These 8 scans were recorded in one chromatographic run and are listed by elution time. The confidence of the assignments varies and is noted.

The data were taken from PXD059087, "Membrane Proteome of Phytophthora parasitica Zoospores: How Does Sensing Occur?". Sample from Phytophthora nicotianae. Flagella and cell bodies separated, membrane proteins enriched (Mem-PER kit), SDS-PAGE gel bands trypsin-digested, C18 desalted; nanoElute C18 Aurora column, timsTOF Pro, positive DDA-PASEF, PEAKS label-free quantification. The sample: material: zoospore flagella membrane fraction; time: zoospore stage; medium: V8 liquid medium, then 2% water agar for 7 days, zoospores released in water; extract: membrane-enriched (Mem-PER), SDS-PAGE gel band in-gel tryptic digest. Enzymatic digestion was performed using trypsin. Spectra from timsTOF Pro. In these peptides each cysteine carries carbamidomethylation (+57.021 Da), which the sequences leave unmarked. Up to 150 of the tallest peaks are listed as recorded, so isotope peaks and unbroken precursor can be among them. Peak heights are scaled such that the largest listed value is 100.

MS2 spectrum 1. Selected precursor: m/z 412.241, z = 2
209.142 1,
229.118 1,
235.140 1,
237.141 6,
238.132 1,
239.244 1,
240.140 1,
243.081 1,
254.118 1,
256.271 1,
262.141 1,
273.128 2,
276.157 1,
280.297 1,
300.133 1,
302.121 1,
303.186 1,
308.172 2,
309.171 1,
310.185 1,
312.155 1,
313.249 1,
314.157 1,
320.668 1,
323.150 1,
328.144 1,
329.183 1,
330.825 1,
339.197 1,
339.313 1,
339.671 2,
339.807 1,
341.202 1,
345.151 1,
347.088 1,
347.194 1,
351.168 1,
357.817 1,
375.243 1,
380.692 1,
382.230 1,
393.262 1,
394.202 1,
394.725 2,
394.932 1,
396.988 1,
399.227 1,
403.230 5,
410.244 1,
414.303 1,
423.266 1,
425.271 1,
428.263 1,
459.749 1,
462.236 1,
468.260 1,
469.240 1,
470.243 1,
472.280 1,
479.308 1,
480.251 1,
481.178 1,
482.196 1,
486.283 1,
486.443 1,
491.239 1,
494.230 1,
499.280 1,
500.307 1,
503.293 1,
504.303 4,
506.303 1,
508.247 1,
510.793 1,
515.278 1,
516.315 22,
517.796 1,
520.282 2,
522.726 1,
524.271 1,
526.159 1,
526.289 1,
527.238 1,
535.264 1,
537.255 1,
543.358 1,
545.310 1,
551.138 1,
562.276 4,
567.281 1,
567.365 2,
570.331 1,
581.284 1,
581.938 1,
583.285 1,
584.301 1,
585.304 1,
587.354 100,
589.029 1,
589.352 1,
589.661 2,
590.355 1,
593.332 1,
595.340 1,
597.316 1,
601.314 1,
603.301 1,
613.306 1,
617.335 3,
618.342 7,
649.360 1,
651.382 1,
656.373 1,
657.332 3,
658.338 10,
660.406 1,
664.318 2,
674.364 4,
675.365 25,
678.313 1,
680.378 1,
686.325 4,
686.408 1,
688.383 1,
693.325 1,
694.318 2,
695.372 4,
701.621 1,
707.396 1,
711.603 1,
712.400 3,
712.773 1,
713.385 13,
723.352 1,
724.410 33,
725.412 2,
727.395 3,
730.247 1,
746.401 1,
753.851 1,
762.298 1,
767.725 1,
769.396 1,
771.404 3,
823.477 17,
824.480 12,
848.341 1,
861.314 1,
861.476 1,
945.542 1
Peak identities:
y3: 403.230
y4: 516.315
y5: 587.354
y6: 724.410
b3: 308.172
a2: 209.142
precursor: 823.477
LD internal: 229.118
y6 isotope: 725.412
precursor isotope: 824.480
First choice: VHAILDR
Confidence in the match: 0.80
Alternative assignments: none in contention
Measured neutral mass: 822.467 Da

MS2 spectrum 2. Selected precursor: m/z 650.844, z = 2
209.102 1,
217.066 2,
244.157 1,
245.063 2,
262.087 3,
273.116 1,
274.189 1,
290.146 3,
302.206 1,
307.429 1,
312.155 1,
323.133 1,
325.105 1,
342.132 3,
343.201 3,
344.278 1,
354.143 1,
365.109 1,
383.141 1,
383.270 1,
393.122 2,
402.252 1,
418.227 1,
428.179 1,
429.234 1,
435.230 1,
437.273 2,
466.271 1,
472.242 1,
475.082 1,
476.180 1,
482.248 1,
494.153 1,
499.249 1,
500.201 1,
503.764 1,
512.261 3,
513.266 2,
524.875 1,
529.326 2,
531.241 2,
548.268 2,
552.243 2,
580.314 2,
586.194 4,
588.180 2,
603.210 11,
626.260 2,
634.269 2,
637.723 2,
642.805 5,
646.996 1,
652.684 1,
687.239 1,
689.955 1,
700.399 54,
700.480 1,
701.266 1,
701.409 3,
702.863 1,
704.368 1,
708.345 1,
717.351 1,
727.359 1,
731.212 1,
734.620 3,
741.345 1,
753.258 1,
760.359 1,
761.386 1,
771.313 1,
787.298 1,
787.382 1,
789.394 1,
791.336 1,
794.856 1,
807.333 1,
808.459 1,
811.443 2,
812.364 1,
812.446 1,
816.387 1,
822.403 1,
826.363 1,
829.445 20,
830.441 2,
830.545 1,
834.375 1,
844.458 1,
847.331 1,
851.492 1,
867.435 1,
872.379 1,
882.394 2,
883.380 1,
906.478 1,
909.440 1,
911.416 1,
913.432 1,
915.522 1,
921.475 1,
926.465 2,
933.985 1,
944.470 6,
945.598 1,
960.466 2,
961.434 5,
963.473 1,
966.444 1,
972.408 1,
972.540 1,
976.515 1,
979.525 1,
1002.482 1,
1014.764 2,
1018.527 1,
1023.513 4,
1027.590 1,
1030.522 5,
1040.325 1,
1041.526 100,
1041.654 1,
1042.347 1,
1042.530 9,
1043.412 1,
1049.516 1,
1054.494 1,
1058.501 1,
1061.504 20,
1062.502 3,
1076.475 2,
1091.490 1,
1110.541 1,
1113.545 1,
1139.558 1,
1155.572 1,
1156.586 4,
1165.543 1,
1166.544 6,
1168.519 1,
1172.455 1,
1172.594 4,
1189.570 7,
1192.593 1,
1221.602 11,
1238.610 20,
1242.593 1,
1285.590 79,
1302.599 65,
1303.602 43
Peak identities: none
First choice: none found
Measured neutral mass: 1299.673 Da
Seems to contain ions of: M[+15.9949]NPDEPSLIDR (2+, m/z 651.81): b2 262.087, y2 290.146, b5 603.210, y6 700.399, b7 787.298, y7 829.445, y8 944.470, y9 1041.526

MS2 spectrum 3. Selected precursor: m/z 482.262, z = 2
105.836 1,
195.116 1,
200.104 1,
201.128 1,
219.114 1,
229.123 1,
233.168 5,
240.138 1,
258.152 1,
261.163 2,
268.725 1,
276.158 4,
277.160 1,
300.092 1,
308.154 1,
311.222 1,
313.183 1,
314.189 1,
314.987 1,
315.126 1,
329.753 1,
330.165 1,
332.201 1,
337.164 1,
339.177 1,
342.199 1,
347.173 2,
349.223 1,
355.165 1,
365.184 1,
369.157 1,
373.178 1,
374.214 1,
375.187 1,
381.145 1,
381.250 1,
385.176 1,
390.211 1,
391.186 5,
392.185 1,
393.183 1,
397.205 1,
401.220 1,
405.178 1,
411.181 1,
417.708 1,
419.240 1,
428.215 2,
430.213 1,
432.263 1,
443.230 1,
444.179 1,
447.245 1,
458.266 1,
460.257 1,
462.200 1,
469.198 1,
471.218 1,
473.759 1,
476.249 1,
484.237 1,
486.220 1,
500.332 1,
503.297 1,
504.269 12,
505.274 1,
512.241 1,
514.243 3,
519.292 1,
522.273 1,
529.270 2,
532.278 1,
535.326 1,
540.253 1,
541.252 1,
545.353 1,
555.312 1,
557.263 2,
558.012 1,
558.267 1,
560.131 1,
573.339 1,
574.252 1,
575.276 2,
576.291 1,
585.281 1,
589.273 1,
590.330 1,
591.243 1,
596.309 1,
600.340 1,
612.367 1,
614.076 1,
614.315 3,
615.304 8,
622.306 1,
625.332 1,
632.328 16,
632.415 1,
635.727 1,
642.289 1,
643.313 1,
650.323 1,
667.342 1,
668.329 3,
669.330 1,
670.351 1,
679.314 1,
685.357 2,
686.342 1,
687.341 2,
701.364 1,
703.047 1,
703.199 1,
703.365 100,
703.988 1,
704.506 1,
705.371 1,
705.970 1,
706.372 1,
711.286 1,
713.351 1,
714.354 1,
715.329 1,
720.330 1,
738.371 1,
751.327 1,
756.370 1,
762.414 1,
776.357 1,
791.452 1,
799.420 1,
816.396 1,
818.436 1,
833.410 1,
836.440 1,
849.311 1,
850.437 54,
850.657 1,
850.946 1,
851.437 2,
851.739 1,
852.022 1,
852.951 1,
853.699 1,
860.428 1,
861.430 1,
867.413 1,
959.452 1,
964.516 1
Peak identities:
y3: 432.263
y4: 503.297
y5: 632.328
y6: 703.365
y7: 850.437
b2: 261.163
b3: 332.201
b5: 532.278
y5-H2O: 614.315
y5-NH3: 615.304
y5-NH3++: 308.154
y6-H2O: 685.357
y6-NH3: 686.342
y7-NH3: 833.410
b4-H2O: 443.230
b6-H2O: 643.313
a2: 233.168
precursor-NH3++: 473.759
FA internal: 219.114
y7 isotope: 851.437
First choice: LFAEAEKR
Confidence in the match: 0.25
Alternative assignments: none in contention
Measured neutral mass: 962.509 Da

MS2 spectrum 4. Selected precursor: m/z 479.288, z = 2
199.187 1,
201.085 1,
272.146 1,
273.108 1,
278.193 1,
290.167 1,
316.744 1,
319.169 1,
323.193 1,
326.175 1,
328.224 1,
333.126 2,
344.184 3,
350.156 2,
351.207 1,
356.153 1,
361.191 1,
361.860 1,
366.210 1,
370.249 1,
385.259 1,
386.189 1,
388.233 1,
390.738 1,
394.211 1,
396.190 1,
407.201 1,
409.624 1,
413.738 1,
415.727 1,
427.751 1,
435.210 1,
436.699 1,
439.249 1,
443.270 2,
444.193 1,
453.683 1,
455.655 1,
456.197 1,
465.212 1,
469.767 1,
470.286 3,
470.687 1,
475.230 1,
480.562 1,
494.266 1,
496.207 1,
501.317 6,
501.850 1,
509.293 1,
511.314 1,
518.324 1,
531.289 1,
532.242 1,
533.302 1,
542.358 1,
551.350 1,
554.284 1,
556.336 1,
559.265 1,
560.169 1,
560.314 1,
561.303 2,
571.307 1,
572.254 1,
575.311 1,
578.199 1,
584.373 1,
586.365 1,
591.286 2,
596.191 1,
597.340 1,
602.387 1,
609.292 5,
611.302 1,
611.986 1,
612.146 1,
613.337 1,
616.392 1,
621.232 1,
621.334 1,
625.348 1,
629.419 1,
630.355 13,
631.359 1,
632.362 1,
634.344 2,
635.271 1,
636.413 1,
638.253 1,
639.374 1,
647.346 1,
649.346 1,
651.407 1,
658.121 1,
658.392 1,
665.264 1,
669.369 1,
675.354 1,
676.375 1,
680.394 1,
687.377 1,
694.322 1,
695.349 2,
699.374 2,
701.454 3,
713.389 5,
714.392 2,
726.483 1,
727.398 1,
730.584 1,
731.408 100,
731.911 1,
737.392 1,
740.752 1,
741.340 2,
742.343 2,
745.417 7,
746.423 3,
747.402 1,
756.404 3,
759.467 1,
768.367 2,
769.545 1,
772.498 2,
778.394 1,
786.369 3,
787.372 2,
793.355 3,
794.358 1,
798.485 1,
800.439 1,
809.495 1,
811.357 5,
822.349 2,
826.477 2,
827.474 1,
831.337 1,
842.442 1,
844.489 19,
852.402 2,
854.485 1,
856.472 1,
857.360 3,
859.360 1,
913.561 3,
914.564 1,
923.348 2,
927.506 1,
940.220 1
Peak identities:
y3: 388.233
y4: 501.317
y5: 630.355
y6: 731.408
y6++: 366.210
y7: 844.489
b3: 328.224
y5-NH3: 613.337
y6-H2O: 713.389
y7-H2O: 826.477
y7-H2O++: 413.738
b4-H2O: 439.249
b6-H2O: 651.407
precursor-H2O++: 470.286
ITE-H2O internal: 326.175
ITE internal: 344.184
y5 isotope: 631.359
y5 2nd isotope: 632.362
y6-H2O isotope: 714.392
y7-H2O isotope: 827.474
First choice: IITELVNR
Confidence in the match: 0.90
Alternative assignments: none in contention
Mods: none
Explained intensity: 53%
Bonds covered: 5 of 7
Measured neutral mass: 956.561 Da

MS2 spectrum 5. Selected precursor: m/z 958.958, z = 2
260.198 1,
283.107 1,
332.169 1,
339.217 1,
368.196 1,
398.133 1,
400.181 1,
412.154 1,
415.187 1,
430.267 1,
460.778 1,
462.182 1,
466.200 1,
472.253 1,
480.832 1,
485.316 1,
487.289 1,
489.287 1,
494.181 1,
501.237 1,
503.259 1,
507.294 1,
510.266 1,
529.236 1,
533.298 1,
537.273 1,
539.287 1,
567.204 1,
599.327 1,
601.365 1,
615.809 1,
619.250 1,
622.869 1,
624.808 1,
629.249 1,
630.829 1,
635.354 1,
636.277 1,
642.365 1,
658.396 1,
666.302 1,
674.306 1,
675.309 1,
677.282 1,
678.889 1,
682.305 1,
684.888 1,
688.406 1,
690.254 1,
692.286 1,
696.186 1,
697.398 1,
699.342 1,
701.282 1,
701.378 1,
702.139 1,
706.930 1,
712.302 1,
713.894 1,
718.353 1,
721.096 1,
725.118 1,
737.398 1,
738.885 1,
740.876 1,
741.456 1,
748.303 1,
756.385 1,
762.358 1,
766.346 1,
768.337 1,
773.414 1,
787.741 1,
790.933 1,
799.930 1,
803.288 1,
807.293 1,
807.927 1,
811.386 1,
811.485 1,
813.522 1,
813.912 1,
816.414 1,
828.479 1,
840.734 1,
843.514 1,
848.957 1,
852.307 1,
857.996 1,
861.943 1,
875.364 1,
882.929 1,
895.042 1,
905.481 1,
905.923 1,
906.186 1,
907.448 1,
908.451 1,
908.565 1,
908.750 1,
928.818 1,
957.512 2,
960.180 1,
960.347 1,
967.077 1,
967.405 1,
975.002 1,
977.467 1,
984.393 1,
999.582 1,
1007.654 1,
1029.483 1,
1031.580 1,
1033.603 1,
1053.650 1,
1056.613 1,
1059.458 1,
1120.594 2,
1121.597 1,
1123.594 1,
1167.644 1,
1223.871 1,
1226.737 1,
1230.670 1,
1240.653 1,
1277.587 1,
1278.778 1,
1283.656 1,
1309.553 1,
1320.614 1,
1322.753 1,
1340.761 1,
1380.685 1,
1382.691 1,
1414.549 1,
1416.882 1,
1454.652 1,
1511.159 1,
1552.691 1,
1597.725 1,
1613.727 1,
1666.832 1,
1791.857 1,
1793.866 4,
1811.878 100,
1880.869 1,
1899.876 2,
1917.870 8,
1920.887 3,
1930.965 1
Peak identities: none
First choice: not identified
Measured neutral mass: 1915.901 Da

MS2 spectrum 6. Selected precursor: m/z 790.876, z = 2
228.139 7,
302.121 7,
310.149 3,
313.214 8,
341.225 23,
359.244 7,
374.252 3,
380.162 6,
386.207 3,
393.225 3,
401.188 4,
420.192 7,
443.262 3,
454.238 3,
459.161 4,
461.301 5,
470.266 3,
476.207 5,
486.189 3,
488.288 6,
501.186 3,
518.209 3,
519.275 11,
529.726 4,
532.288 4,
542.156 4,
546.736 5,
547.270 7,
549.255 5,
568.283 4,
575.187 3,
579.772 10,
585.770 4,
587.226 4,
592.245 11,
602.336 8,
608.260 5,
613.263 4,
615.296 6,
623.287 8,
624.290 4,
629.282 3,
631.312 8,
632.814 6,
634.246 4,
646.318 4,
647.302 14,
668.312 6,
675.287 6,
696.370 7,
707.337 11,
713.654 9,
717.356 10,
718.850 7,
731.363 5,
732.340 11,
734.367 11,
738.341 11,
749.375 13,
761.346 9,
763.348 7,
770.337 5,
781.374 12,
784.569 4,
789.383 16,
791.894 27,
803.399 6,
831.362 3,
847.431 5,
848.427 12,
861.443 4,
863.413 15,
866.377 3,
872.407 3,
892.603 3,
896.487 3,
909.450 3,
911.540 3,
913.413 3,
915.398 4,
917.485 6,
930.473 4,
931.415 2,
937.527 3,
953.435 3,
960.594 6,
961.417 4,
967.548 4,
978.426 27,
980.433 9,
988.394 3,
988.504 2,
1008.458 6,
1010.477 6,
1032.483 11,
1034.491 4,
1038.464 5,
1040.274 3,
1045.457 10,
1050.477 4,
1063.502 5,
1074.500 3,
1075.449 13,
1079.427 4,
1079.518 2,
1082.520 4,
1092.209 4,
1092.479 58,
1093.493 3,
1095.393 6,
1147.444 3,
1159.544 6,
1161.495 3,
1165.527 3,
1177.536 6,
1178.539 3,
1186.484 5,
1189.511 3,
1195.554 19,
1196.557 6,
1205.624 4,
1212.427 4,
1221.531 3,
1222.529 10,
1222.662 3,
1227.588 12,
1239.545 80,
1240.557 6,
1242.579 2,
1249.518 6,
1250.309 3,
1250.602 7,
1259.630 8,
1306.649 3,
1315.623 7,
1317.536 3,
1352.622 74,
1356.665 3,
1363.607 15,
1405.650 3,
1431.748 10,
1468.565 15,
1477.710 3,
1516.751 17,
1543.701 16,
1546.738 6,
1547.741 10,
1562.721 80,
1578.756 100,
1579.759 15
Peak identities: none
First choice: not identified
Measured neutral mass: 1579.737 Da
Seems to contain ions of: NLLFNDNTECLAR (2+, m/z 790.38): b4 488.288, b6 717.356, y8 978.426, y9 1092.479, y10 1239.545, y11 1352.622, b12 1405.650

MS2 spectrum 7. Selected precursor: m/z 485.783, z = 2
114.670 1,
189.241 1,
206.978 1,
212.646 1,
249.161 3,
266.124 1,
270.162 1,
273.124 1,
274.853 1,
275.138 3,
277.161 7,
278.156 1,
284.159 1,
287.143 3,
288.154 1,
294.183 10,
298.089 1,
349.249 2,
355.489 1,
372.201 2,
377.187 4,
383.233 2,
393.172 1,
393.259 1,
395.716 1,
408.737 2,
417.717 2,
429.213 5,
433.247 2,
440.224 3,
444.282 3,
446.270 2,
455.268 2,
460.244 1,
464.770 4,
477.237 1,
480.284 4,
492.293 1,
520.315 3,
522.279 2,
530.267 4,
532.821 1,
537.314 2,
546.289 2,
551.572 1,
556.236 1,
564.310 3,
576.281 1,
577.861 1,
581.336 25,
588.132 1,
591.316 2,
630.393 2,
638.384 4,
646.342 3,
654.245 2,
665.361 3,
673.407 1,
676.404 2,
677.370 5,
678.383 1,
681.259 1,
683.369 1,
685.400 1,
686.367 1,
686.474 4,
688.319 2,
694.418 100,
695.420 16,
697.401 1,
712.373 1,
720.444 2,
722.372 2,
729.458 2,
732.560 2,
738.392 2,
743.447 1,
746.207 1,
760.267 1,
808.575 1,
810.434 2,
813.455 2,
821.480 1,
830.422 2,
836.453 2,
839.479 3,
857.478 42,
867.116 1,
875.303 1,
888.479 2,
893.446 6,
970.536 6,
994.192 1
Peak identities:
y2: 294.183
y4: 480.284
y5: 581.336
y6: 694.418
y7: 857.478
y5-NH3: 564.310
y6-H2O: 676.404
y7-H2O: 839.479
a2: 249.161
y6 isotope: 695.420
First choice: LYLTSVFK
Confidence in the match: 0.95
Alternative assignments: none in contention
Mods: none
Explained intensity: 59%
Bonds covered: 5 of 7
Measured neutral mass: 969.551 Da

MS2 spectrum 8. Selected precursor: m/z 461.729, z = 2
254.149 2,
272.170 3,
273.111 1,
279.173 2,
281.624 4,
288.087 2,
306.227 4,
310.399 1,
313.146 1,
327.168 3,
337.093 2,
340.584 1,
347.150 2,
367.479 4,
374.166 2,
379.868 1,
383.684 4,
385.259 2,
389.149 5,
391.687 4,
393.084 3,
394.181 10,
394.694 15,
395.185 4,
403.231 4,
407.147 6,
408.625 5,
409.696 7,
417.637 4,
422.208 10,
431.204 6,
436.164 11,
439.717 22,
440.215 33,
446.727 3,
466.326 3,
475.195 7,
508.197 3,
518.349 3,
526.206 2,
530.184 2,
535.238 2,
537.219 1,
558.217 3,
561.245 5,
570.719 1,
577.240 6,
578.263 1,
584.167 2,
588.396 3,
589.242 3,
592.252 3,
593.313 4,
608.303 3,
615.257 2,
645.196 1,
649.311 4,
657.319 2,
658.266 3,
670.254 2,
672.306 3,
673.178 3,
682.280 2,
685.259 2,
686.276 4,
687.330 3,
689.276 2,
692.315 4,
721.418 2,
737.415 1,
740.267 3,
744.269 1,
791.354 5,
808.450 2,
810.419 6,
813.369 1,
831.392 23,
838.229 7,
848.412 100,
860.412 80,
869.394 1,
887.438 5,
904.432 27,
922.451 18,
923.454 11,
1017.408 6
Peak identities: none
First choice: no reliable match
Measured neutral mass: 921.443 Da